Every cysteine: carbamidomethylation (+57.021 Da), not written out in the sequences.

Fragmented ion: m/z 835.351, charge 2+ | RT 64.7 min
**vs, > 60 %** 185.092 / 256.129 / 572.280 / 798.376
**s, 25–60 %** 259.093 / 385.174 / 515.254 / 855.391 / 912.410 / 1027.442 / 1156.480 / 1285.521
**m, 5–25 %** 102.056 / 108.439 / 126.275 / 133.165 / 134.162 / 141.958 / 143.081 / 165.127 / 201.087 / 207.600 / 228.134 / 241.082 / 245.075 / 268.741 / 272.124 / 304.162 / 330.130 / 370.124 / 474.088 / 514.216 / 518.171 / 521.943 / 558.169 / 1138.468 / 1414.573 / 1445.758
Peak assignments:
  304.162 y2
  515.254 y4
  572.280 y5
  798.376 y7
  855.391 y8
  912.410 y9
  1027.442 y10
  1156.480 y11
  1285.521 y12
  1414.573 y13
  185.092 b2
  256.129 b3
  385.174 b4
  514.216 b5
  1138.468 y11-H2O
  228.134 a3
  143.081 int AA
  201.087 int AE
  241.082 int EE-H2O
  245.075 int ED
  259.093 int EE
  272.124 int AAE
  330.130 int AEE
  102.056 immonium E
Sequences that fit:
- [Acetyl]-AAAEEEDGGPEGPNRE, probability 99%
Chemical formula: C66H100N20O31
Calculated mass: 1668.6863 Da
Cleavages seen: 11 of 15
Protein: E3 ubiquitin-protein ligase RNF5 (RNF5, Q99942)
Location: 2-17
Organism: Homo sapiens
Precursor neutral mass: 1668.687 Da
Stretches of unproven order: A1-A2, P10-E11, P13-N14, R15-E16

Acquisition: Species: Homo sapiens. Recorded for this sample: method: Q Exactive, LC-MS/MS. Fragmentation used: HCD.